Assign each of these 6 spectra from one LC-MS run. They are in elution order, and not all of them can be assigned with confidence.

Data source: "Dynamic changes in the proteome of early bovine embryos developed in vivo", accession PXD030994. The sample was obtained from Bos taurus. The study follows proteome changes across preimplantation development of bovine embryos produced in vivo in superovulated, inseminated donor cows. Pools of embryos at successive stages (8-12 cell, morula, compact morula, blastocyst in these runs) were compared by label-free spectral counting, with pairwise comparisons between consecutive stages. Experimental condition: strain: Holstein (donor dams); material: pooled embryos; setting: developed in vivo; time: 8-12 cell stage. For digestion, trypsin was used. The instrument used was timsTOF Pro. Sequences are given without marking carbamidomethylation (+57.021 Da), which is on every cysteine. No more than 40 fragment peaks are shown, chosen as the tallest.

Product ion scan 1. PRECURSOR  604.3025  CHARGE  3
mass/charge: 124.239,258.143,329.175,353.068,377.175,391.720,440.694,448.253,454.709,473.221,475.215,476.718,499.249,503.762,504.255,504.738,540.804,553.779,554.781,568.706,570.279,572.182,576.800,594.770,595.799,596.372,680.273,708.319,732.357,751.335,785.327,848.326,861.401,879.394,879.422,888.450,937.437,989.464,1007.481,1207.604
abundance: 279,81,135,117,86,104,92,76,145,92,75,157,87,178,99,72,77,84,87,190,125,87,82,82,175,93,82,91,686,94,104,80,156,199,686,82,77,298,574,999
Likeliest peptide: no reliable match

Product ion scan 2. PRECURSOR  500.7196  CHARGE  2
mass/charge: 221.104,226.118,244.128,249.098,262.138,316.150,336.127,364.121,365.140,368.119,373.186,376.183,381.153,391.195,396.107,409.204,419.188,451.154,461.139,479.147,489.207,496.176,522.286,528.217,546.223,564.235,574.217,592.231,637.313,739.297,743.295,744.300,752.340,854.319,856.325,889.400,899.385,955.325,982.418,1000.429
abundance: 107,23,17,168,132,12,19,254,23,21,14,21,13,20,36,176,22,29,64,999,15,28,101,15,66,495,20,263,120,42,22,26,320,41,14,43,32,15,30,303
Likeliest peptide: no confident match

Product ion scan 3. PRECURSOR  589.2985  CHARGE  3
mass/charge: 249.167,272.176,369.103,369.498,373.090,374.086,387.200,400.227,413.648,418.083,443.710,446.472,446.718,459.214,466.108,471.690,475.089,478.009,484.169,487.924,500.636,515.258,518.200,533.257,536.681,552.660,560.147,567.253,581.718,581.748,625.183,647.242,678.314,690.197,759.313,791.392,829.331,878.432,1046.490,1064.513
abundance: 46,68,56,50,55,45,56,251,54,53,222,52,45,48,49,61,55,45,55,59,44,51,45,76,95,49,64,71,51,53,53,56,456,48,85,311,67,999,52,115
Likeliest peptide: unidentified

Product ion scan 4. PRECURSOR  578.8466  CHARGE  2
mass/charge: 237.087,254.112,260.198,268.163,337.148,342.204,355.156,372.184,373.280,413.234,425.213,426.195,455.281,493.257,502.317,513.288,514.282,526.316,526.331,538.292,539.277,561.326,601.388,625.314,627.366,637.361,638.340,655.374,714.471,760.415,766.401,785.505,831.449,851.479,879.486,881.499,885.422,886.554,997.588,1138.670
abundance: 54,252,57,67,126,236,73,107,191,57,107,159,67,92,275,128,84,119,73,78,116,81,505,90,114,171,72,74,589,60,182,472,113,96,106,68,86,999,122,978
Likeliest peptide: unassigned

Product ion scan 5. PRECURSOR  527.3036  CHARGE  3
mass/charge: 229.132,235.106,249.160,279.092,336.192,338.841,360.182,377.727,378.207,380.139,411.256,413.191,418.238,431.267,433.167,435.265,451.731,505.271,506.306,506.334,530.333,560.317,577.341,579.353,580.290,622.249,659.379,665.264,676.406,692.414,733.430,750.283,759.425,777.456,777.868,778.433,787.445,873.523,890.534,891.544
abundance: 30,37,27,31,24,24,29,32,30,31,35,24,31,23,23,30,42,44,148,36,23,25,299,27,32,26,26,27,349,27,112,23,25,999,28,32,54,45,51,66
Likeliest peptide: unidentified

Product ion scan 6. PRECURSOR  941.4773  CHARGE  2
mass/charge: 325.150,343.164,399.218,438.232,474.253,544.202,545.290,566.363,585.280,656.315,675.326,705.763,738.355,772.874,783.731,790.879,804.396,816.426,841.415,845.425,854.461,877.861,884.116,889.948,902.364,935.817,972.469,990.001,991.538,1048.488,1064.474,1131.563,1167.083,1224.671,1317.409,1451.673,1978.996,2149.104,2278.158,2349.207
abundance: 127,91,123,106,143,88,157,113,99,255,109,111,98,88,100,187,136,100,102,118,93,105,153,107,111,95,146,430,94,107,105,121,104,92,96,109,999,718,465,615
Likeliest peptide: unassigned
Some peaks fit a peptide that may have been co-isolated: TATSLAEGLSLVVSPSSIHTVAPENEGR, 3+, precursor 941.48. Ions: 474.253: b5 | 545.290: b6 | 972.469: y9 | 2278.158: y22 | 2349.207: y23